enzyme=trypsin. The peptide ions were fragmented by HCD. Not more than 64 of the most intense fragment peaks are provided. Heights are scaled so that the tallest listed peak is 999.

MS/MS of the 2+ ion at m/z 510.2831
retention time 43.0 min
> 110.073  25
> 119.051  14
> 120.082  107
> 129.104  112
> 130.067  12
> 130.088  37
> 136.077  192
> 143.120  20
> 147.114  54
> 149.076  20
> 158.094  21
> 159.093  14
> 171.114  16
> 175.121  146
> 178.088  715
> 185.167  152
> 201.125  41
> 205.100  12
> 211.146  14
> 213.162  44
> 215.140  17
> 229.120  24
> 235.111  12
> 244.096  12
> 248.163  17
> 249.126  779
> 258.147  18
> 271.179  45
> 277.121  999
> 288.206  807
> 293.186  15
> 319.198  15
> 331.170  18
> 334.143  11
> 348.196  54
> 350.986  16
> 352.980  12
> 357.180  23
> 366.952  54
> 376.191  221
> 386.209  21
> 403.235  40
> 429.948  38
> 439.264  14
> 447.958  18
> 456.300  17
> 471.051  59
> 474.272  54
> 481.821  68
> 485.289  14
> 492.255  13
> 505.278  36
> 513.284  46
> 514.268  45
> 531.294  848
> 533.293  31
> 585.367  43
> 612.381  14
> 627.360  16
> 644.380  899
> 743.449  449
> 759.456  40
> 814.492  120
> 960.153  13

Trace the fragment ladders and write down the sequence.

The neutral mass calculated from the precursor m/z 510.2831 and charge 2+ is 1018.552 Da.

The y ladder begins at 19.018 (water plus a proton) and is read from the C-terminus:
y1 175.121: +156.103 = R
y2 288.206: +113.085 = L/I
y3 403.235: +115.029 = D
y4 474.272: +71.037 = A
y5 531.294: +57.022 = G
y6 644.380: +113.086 = L/I
y7 743.449: +99.069 = V
y8 814.492: +71.043 = A
Delta (MH+ - last y): 205.07 = Y with the terminal +42.01

Reading from the N-terminal end, the b series starts at a proton (1.007):
b2 277.121: +276.114 = tentatively E + F, order unknown
b3 376.191: +99.070 = V

The peptide comes out as (+42.01)-YAVIGADLR, calculated mass 1018.545 Da. Telling L from I takes more than these masses.

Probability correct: 0.99
Matched peaks: 175.121 (y1); 288.206 (y2); 403.235 (y3); 474.272 (y4); 531.294 (y5); 644.380 (y6); 743.449 (y7); 814.492 (y8); 277.121 (b2); 376.191 (b3); 158.094 (y1-NH3); 271.179 (y2-NH3); 386.209 (y3-NH3); 513.284 (y5-H2O); 514.268 (y5-NH3); 178.088 (a1); 249.126 (a2); 348.196 (a3); 143.120 (internal AV-CO); 171.114 (internal AV); 185.167 (internal VI-CO); 201.125 (internal DL-CO); 213.162 (internal VI); 229.120 (internal DL); 244.096 (internal GAD); 357.180 (internal IGAD); 136.077 (Imm-Y)